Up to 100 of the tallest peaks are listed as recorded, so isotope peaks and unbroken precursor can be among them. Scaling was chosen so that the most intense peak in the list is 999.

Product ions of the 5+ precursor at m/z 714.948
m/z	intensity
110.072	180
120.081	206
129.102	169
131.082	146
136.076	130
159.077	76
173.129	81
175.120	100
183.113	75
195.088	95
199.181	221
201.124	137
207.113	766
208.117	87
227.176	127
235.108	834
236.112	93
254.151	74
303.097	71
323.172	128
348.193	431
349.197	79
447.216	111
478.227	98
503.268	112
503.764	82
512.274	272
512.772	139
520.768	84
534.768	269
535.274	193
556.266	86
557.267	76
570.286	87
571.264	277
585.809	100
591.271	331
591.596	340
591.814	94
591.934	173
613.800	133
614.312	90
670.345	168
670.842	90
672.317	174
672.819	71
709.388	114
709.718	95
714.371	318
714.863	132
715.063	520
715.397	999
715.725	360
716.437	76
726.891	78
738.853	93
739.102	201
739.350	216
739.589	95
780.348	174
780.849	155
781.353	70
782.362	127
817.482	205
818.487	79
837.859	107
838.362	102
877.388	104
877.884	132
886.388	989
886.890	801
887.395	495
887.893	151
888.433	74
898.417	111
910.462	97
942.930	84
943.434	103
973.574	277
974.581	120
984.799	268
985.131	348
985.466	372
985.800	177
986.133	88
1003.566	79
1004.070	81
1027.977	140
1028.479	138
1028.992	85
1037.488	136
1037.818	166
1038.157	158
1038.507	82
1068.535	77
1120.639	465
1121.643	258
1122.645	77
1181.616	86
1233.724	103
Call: SFLLSAPYSHYHLGLLPDSEMTSHSQHSTATR
Certainty: 99%
Modified residues: none
Elemental formula: C157H236N44O50S
Monoisotopic mass: 3569.6998 Da
Intensity explained: 51%
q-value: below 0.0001
Source protein: Disks large homolog 2 (DLG2, Q15700)
Location: 372-403
Species: Homo sapiens
Observed mass: 3569.704 Da
Assignments: y1 +R at 175.12, y10(2+) at 556.27, y12(2+) +MT at 672.32, y14(2+) +SE at 780.35, y15(2+) +D at 837.86, y16(2+) +P at 886.39, y16(3+) at 591.27, y17(2+) +L at 942.93, y19(2+) +GL at 1027.98, y26(3+) at 984.80, y28(3+) +SA at 1037.49, b2 +SF at 235.11, b3 +L at 348.19, y16-H2O(2+) at 877.39, y16-NH3(2+) at 877.88, a2 at 207.11, SA-CO internal at 131.08, SA internal at 159.08, LS-CO internal at 173.13, LS-H2O internal at 183.11, LL-CO internal at 199.18, LS internal at 201.12, LL internal at 227.18, imm H at 110.07, imm F at 120.08, imm Y at 136.08, a2 13C at 208.12, b2 13C at 236.11, b3 13C at 349.20, y12(2+) 13C at 672.82, y14(2+) 13C at 780.85, y14(2+) 13C2 at 781.35, y15(2+) 13C at 838.36, y16(2+) 13C at 886.89, y16(2+) 13C2 at 887.40, y16(2+) 13C3 at 887.89, y17(2+) 13C at 943.43, y26(3+) 13C at 985.13, y26(3+) 13C2 at 985.47, y26(3+) 13C3 at 985.80, y19(2+) 13C at 1028.48, y28(3+) 13C at 1037.82, y28(3+) 13C2 at 1038.16
Likely interfering peptide: HGVYNPNKIFGVTTLDIVR, charge 3, m/z 715.06; its peaks: b2 at 195.09, b5 at 571.26, y6 at 716.44, b7 at 782.36, y7 at 817.48, b8 at 910.46, y9 at 973.57, y10 at 1120.64, y11 at 1233.72

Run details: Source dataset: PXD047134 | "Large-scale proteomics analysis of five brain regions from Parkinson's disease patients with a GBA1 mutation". The specimen is from Homo sapiens. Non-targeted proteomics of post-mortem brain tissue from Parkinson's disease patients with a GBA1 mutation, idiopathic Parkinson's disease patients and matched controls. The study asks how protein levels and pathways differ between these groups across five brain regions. Experimental condition: material: brain tissue; clinical group: idiopathic Parkinson's disease. Digested with trypsin. The instrument was Q Exactive HF, and the fragmentation method was HCD.